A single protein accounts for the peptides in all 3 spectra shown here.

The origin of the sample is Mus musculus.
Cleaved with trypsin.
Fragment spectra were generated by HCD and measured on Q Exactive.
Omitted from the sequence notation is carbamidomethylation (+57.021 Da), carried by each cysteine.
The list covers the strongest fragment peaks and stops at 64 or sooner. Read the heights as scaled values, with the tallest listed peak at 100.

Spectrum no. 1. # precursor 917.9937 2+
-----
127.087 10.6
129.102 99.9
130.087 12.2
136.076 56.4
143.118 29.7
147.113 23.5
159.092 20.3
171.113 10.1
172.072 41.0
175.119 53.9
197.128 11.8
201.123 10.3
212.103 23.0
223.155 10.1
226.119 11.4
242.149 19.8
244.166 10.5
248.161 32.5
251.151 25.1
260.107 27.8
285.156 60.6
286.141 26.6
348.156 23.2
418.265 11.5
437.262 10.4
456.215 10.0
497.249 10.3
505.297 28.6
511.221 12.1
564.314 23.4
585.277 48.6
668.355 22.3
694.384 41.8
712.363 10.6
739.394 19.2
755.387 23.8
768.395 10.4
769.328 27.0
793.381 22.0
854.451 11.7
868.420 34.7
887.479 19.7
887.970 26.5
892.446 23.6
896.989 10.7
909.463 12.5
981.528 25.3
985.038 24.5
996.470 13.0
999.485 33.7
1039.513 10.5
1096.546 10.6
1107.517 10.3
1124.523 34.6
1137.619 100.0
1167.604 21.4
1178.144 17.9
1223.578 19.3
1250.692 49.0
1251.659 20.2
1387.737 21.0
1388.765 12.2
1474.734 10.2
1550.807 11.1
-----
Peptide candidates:
#1 (+43.01)-QLYHLGVIEAYSGLTK - 90%
Annotated peaks: 147.113 is y1, 248.161 is y2, 418.265 is y4, 505.297 is y5, 668.355 is y6, 739.394 is y7, 981.528 is y9, 1137.619 is y11, 1250.692 is y12, 1387.737 is y13, 694.384 is y13^2, 1550.807 is y14, 172.072 is b1, 285.156 is b2, 585.277 is b4, 755.387 is b6, 854.451 is b7, 1167.604 is b10, 1474.734 is b13, 129.102 is y1-H2O, 130.087 is y1-NH3, 909.463 is precursor-NH3^2, 143.118 is internal LG-CO, 171.113 is internal LG, 223.155 is internal HL-CO, 251.151 is internal HL, 136.076 is immonium Y

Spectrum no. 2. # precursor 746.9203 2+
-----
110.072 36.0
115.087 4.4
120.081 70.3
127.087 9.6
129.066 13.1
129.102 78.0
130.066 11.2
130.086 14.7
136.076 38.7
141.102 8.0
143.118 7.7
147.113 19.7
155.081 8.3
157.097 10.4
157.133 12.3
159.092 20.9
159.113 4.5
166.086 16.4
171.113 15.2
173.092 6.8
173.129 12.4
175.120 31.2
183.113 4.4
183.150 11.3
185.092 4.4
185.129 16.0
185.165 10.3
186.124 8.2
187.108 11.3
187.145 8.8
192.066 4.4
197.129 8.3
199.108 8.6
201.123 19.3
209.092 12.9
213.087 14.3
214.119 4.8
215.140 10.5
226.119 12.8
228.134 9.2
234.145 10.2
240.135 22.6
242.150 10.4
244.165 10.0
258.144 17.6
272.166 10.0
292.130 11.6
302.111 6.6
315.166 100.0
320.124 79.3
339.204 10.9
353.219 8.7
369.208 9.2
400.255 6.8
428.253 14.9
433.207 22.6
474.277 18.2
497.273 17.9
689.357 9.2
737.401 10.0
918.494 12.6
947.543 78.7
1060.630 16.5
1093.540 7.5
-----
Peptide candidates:
#1 (+27.99)-YQILPLHSQIPR - 90%
Annotated peaks: 175.120 is y1, 737.401 is y6, 369.208 is y6^2, 947.543 is y8, 474.277 is y8^2, 1060.630 is y9, 192.066 is b1, 320.124 is b2, 433.207 is b3, 302.111 is b2-H2O, 292.130 is a2, 339.204 is internal QIP, 110.072 is immonium H, 136.076 is immonium Y

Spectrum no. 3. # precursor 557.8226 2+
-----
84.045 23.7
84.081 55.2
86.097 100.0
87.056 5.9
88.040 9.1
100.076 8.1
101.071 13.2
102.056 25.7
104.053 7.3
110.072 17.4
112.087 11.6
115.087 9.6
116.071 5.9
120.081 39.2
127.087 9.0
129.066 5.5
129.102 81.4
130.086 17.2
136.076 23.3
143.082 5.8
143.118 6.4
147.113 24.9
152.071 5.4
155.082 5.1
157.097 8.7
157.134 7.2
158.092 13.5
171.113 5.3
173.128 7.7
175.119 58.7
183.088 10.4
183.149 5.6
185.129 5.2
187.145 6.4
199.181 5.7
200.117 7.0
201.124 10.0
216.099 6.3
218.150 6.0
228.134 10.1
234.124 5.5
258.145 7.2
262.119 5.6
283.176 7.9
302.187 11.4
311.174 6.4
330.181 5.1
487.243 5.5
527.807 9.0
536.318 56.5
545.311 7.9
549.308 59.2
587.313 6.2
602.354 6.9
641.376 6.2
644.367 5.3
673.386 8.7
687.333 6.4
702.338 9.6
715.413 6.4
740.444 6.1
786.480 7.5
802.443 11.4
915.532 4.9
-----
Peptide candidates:
#1 (+43.01)-RISAVAVAER - 85%
Annotated peaks: 175.119 is y1, 545.311 is y5, 644.367 is y6, 715.413 is y7, 802.443 is y8, 915.532 is y9, 200.117 is b1, 641.376 is b6, 740.444 is b7, 158.092 is y1-NH3, 549.308 is precursor-NH3^2, 258.145 is internal SAV, 84.045 is immonium E-H2O, 86.097 is immonium L/I, 102.056 is immonium E, 112.087 is immonium R-NH3

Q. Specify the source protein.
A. ATP-dependent RNA helicase A (Dhx9, O70133).

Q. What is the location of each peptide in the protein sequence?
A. QLYHLGVIEAYSGLTK (251-266), RISAVAVAER (449-458), YQILPLHSQIPR (683-694).

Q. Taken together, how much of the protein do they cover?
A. 38 of 1380 residues covered (3%).